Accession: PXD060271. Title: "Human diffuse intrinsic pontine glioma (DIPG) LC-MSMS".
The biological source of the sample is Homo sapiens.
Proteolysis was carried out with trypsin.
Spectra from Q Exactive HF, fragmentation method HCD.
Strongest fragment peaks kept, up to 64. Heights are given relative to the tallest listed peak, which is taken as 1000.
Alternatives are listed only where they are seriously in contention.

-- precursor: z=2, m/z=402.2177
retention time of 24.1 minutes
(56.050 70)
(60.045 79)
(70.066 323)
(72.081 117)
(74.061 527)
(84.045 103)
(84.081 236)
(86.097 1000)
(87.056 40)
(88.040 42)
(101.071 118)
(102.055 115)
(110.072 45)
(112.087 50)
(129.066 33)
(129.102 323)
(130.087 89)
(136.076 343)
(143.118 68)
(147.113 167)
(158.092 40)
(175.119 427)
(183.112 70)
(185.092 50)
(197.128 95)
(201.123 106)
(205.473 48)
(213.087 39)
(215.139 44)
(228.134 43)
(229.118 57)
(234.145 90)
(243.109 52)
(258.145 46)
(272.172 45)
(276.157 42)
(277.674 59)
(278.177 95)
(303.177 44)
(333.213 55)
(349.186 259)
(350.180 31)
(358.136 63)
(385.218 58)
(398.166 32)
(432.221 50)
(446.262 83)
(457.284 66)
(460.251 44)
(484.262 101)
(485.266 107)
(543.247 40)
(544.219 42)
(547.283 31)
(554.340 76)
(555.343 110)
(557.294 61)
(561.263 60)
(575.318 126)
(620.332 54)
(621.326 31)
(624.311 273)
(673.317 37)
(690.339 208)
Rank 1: LDNQVSK, probability 95%
Mods: none
Chemical formula: C33H58N10O13
Theoretical neutral mass: 802.4185 Da
Intensity explained: 41%
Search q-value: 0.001
From protein: Afadin- and alpha-actinin-binding protein (SSX2IP, Q9Y2D8)
Peak annotations: 60.045 (imm(S)) | 72.081 (imm(V)) | 84.045 (imm(Q-NH3)) | 84.081 (imm(K-NH3)) | 86.097 (imm(L/I)) | 87.056 (imm(N)) | 88.040 (imm(D)) | 101.071 (imm(Q)) | 129.102 (y1-H2O) | 130.087 (y1-NH3) | 147.113 (y1) | 201.123 (a2) | 229.118 (b2) | 234.145 (y2) | 333.213 (y3) | 358.136 (internal DNQ) | 575.318 (y5) | 673.317 (y6-NH3) | 690.339 (y6)